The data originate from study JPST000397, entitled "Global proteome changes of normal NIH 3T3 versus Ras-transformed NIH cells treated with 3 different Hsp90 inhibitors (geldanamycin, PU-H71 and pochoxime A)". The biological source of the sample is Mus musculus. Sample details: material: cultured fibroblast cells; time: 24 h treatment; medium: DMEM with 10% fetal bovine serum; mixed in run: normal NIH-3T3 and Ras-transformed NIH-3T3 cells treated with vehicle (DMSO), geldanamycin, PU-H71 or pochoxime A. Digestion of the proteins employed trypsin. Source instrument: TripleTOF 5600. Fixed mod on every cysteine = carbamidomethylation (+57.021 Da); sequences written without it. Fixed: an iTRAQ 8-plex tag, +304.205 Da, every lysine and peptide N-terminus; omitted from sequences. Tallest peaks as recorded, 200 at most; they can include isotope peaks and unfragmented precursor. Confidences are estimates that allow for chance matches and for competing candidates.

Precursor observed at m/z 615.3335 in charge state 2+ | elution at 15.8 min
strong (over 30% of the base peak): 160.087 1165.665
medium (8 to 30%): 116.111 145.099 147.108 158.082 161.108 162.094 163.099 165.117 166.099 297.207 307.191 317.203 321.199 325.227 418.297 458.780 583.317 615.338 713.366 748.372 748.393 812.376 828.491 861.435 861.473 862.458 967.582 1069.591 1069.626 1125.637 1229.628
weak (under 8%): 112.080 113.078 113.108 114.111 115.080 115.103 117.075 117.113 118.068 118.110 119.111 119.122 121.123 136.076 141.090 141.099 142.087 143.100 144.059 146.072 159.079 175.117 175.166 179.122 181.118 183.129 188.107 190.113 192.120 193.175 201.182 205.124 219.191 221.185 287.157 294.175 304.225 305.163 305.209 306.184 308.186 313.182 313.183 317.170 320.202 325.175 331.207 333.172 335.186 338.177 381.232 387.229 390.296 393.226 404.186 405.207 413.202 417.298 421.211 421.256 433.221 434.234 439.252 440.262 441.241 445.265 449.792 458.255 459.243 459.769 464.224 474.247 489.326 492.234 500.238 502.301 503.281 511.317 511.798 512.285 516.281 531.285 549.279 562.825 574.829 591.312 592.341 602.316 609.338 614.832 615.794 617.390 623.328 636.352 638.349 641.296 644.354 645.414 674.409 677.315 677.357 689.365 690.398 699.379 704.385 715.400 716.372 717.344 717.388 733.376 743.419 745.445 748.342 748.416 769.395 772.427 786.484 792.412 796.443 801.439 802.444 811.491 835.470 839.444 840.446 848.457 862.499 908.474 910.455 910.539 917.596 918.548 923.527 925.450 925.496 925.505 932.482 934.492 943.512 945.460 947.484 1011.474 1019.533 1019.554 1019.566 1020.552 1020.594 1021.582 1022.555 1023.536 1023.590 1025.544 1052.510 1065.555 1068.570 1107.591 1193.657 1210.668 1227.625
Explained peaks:
y1+: 175.117
y2+: 338.177
y7+: 812.376
b1+: 418.297
b2+: 489.326
b3+: 617.390
b4+: 674.409
b5+: 745.445
y7-CH4SO+: 748.372
a1+: 390.296
Imm-Y: 136.076
tag ion: 305.209
tag reporter: 113.108
tag reporter: 114.111
tag reporter: 115.103
tag reporter: 116.111
tag reporter: 117.113
tag reporter: 118.110
tag reporter: 119.111
tag reporter: 119.122
Peptide call: IAQGAM(ox)YR
Chance of being right: 90%
Monoisotopic mass: 1228.6541 Da
Precursor mass error: -1.3 ppm
Cleavages seen: 7 of 7
Stretches of unproven order: none